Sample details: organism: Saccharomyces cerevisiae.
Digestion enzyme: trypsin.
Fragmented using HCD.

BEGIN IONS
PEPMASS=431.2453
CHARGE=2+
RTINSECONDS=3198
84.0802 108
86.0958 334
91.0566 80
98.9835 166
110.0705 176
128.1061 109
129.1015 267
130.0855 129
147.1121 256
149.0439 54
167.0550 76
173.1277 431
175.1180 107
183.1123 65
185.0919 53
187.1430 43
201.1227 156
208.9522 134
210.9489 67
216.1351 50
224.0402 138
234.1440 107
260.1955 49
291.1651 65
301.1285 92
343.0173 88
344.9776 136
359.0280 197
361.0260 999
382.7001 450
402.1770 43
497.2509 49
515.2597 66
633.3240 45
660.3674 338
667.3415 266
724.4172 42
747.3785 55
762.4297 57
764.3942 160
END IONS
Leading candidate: HYTIISK
P(correct): 99%
Formula: C40H64N10O11
Bond coverage: 6 of 6
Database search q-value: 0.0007
Precursor neutral mass: 860.476 Da
Residues whose order the peaks leave open: none
Assignments: 147.1121 (y1), 234.1440 (y2), 724.4172 (y6), 301.1285 (b2), 402.1770 (b3), 515.2597 (b4), 129.1015 (y1-H2O), 130.0855 (y1-NH3), 216.1351 (y2-H2O), 497.2509 (b4-H2O), 84.0802 (imm(K-NH3)), 86.0958 (imm(L/I)), 110.0705 (imm(H))